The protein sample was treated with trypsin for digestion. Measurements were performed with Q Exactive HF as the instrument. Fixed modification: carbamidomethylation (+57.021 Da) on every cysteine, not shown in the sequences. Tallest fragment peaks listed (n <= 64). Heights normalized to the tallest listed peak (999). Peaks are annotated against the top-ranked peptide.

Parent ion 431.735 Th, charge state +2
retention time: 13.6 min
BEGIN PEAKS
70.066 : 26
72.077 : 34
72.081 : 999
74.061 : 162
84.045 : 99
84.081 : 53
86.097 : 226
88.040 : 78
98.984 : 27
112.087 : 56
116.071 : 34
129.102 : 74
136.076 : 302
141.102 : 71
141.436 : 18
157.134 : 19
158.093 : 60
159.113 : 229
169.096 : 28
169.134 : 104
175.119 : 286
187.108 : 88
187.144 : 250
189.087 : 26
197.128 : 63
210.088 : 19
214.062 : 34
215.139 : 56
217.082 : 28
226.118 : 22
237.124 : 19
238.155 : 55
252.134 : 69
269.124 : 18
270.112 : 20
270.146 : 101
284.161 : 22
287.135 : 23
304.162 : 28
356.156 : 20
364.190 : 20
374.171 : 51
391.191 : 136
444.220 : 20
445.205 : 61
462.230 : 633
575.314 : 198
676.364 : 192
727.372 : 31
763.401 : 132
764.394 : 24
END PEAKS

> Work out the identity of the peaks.
175.119 y1 | 304.162 y2 | 391.191 y3 | 462.230 y4 | 575.314 y5 | 676.364 y6 | 187.108 b2 | 158.093 y1-NH3 | 287.135 y2-NH3 | 374.171 y3-NH3 | 444.220 y4-H2O | 445.205 y4-NH3 | 169.096 b2-H2O | 270.146 b3-H2O | 159.113 a2 | 187.144 internal-TI-CO | 189.087 internal-ST | 197.128 internal-TI-H2O | 215.139 internal-TI | 217.082 internal-SE | 72.081 immonium V | 74.061 immonium T | 84.045 immonium E-H2O | 86.097 immonium L/I | 112.087 immonium R-NH3

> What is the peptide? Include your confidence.
VSTIASER
How sure: almost certain, 99%
Not ruled out: none found

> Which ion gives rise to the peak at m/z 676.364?
The ion observed at m/z 676.364 is y6. It represents the last 6 residues (TIASER), charge 1+.

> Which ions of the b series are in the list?
b2.

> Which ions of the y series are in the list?
y1, y2, y3, y4, y5 and y6.

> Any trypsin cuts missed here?
The peptide contains none.